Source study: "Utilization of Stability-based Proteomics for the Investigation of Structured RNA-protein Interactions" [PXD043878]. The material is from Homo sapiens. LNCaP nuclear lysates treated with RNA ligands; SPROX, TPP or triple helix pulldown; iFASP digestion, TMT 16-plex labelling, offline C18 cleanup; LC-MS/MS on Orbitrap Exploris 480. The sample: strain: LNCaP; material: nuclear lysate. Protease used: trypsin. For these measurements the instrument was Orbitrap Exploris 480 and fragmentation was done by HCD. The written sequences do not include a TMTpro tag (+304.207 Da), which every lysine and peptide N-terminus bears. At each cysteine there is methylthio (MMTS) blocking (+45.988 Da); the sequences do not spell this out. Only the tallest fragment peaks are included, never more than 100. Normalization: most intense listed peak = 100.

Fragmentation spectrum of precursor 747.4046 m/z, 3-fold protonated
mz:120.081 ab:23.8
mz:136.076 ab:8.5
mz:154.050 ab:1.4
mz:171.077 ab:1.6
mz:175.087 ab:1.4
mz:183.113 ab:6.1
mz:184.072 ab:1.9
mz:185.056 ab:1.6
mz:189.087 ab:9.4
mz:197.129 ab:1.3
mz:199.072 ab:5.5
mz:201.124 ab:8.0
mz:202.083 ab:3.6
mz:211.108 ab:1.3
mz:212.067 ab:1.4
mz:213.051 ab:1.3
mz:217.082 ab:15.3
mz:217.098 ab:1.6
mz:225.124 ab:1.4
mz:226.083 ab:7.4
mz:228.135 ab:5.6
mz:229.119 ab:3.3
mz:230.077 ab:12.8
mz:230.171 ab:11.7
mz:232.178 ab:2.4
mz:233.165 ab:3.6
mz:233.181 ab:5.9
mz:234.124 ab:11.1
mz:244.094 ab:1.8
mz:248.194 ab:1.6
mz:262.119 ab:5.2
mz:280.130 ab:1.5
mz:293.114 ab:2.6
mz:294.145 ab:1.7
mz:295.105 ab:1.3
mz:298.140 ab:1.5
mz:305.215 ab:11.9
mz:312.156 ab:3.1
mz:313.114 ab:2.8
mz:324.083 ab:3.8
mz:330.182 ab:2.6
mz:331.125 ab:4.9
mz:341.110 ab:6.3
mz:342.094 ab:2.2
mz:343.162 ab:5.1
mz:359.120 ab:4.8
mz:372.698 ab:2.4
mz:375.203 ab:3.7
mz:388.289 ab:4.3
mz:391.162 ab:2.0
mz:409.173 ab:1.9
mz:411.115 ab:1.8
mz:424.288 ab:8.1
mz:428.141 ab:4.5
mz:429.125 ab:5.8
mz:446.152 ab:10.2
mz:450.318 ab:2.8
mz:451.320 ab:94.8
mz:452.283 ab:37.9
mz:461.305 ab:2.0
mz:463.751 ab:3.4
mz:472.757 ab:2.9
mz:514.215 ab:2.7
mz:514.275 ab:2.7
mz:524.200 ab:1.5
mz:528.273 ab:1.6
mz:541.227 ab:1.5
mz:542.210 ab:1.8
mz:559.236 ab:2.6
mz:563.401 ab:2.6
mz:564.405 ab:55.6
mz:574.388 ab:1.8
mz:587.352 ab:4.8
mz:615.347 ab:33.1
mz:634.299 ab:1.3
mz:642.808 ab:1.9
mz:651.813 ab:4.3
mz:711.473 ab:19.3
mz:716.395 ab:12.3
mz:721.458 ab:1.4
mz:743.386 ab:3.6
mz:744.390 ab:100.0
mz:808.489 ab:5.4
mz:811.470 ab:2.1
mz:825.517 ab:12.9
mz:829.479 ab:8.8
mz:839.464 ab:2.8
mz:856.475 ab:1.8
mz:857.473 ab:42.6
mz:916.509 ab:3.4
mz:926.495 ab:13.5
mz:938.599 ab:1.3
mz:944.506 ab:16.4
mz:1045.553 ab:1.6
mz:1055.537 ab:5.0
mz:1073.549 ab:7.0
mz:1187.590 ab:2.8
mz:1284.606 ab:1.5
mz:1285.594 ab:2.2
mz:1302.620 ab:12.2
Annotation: y1 +K at 451.320 | y2 +I at 564.405 | y3 +F at 711.473 | y4 +N at 825.517 | y5 +L at 938.599 | b1 +F at 452.283 | b2 +Y at 615.347 | b3 +E at 744.390 | b4 +L at 857.473 | b5 +S at 944.506 | b6 +E at 1073.549 | b7 +N at 1187.590 | b8 +D at 1302.620 | y4-NH3 at 808.489 | b4-H2O at 839.464 | b5-H2O at 926.495 | b6-H2O at 1055.537 | b8-H2O at 1284.606 | b8-NH3 at 1285.594 | a1 at 424.288 | a2 at 587.352 | a3 at 716.395 | a4 at 829.479 | a5 at 916.509 | a6 at 1045.553 | int. LS-H2O at 183.113 | int. SE-CO at 189.087 | int. SE-H2O at 199.072 | int. LS at 201.124 | int. ND-CO at 202.083 | int. SE at 217.082 | int. EN-H2O at 226.083 | int. LN at 228.135 | int. DL at 229.119 | int. ND at 230.077 | int. NF-CO at 234.124 | int. EN at 244.094 | int. NF at 262.119 | int. YE at 293.114 | int. SEN-H2O at 313.114 | int. SEN at 331.125 | int. END-H2O at 341.110 | int. NDL at 343.162 | int. END at 359.120 | int. LNF at 375.203 | int. SEND at 446.152 | immonium F at 120.081 | immonium Y at 136.076 | intact tag at 305.215
Match: FYELSENDLNFIK
Probability correct: 0.99
Lower-ranked matches: -
Modified residues: only the fixed ones; Calculated monoisotopic mass: 2239.2022 Da; Backbone bonds with an ion: 12 of 12; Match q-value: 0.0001; Protein match: Elongation factor 2 (EEF2, P13639); Location: 78-90; Organism: Homo sapiens; Precursor neutral mass: 2239.192 Da; Specificity: one end was not made by the enzyme; Residues the ladder does not order: none